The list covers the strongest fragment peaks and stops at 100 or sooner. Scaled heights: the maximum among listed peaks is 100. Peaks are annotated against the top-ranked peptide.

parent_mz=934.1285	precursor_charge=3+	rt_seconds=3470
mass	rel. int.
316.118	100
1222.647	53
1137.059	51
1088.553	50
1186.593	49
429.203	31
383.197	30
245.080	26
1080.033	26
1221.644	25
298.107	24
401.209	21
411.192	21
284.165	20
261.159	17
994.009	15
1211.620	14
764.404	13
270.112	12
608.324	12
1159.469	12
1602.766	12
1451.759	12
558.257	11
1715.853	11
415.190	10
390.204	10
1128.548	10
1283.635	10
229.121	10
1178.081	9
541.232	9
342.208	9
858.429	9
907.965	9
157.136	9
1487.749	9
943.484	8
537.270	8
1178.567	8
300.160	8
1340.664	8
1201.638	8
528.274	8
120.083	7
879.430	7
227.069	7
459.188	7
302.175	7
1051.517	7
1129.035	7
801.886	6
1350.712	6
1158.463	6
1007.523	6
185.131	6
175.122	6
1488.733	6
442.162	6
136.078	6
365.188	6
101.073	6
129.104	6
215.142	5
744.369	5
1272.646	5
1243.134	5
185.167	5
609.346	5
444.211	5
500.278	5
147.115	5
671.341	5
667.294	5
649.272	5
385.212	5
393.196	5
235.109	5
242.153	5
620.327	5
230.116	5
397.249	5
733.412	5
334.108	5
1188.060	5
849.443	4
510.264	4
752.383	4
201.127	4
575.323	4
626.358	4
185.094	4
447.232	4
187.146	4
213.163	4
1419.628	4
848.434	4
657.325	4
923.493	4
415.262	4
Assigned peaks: 120.083 (immonium F); 129.104 (y1-H2O); 147.115 (y1); 157.136 (internal-AI-CO); 185.131 (internal-AI); 185.167 (internal-IV-CO); 213.163 (internal-IV); 227.069 (b2-H2O); 229.121 (internal-ID); 245.080 (b2); 261.159 (y3); 298.107 (b3-H2O); 300.160 (internal-DAI); 316.118 (b3); 390.204 (y4); 401.209 (a4); 411.192 (b4-H2O); 429.203 (b4); 447.232 (internal-VAFE); 500.278 (a5); 510.264 (b5-H2O); 528.274 (b5); 537.270 (y5); 744.369 (y14++); 764.404 (y8); 801.886 (y15++); 858.429 (y16++); 879.430 (y9); 907.965 (y17++); 943.484 (y18++); 994.009 (y19++); 1007.523 (y10); 1051.517 (y20++); 1080.033 (y21++); 1128.548 (y22-NH3++); 1137.059 (y22++); 1178.081 (y23-NH3++); 1186.593 (y23++); 1211.620 (y12); 1243.134 (y24++); 1340.664 (y13); 1487.749 (y14); 1602.766 (y15); 1715.853 (y16)
Best match: EDAIVNGDTAVIDFEGFKDGVAFEGGK 0.99
Modifications: none
Chemical formula: C124H186N30O44
Precursor error: +14.2 ppm
Explained intensity: 56%
Bonds covered: 21 of 26
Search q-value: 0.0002
From protein: Trigger factor (tig, A0AAW9JRS1)
Residues: 156-182
Order not shown by the fragments: E1-D2, G16-F17, G20-A22
Looks chimeric with: LSTITQPLYDIGAVSMR, charge 2, m/z 933.01; its peaks: 175.122 (y1); 201.127 (b2); 302.175 (b3); 393.196 (y3); 415.262 (b4); 620.327 (y6); 733.412 (y7); 1221.644 (y11)

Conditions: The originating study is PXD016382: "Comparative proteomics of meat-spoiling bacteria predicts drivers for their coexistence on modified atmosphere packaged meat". The digesting enzyme was trypsin. Note that the data were acquired on Q Exactive HF-X with HCD fragmentation.